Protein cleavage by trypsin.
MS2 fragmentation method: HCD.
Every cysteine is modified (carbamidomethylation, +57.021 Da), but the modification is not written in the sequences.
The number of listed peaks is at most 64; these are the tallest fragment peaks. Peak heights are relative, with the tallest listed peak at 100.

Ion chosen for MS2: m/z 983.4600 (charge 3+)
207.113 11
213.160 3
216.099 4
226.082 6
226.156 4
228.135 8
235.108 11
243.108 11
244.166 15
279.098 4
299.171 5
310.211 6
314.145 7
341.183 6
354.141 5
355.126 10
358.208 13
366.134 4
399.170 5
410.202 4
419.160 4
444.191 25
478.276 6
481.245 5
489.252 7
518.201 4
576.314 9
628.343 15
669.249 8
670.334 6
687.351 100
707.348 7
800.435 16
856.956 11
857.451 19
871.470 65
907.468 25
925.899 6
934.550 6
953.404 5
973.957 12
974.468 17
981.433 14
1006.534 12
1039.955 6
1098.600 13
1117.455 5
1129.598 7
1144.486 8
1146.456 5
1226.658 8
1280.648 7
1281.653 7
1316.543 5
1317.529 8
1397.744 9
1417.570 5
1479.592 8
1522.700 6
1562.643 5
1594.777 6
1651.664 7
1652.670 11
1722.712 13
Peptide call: YAYDSIMHYN(deam)GYTAAQNIAIPTMNPK
Match confidence: strong, 95%
PTMs: deamidation on N10 | Elemental formula: C132H194N32O41S2 | Theoretical neutral mass: 2947.3521 Da | Precursor error: +2.1 ppm | Intensity explained: 62% | Bonds covered: 14 of 25 | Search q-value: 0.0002 | Observed mass: 2947.358 Da
Assigned peaks: 687.351 = y6, 871.470 = y8, 444.191 = internal PTMN, 800.435 = y7, 244.166 = y2, 981.433 = b8, 358.208 = y3, 1722.712 = b15, 1098.600 = y10, 207.113 = a2, 235.108 = b2, 1652.670 = b14 isotope, 243.108 = internal QN, 1479.592 = b12, 1226.658 = y11, 1144.486 = b9, 228.135 = internal NI, 1651.664 = b14, 1281.653 = y12-17 isotope, 489.252 = y4, 1280.648 = y12-17, 314.145 = internal AQN, 341.183 = y3-17, 925.899 = b16^2+, 670.334 = y6-17, 299.171 = internal NIA, 1562.643 = b13-18, 1316.543 = b11, 226.156 = y2-18, 279.098 = internal YD